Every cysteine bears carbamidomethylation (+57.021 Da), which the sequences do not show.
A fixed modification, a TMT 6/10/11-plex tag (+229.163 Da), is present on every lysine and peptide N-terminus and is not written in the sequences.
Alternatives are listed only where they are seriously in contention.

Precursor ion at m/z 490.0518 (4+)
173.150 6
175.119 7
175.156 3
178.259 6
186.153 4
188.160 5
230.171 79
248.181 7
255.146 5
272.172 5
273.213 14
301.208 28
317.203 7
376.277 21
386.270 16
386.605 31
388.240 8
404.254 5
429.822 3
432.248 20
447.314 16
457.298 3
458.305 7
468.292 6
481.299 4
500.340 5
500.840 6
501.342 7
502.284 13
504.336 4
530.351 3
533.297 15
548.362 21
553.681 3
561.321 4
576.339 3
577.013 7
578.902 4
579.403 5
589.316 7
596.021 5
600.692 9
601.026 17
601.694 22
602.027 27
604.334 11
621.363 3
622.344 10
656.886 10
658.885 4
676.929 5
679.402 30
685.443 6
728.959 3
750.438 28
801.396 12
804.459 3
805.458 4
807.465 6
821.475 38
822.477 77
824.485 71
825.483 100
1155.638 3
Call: SANSPDGKKLPR (0.90)
Elemental formula: C77[13C]12H152N21[15N]3O24 | Precursor error: +2.9 ppm | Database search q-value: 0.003 | Precursor neutral mass: 1956.178 Da | Stretches of unproven order: P5-D6, G7-L10
Fragment assignments:
y1: 175.119
tag ion: 230.171
y2-NH3: 255.146
y2: 272.172
b1: 317.203
y6^3: 386.270
b2: 388.240
b3: 502.284
a4: 561.321
y6^2: 578.902
y6^2 13C: 579.403
b4: 589.316
b6: 801.396

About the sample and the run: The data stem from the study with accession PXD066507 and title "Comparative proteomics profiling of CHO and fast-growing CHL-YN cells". The specimen is from Cricetulus griseus. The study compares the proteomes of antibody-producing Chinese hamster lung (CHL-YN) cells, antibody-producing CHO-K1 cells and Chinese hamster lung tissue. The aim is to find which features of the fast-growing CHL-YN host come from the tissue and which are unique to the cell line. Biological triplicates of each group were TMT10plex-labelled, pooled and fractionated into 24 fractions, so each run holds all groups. RIPA lysis, DTT/iodoacetamide, SP3 cleanup, on-bead trypsin digestion, TMT10plex labelling, pooling, basic reversed-phase fractionation into 24 fractions; nanoLC C18 90 min gradient, Orbitrap Fusion Lumos, data-dependent top-15 HCD MS2. Sample details: tmt channels: CHO-K1-IgG cells, CHL-YN-IgG cells, lung tissue (triplicates); fraction: 12. Digestion enzyme: trypsin. Precursors were fragmented using HCD; instrument: Orbitrap Fusion Lumos.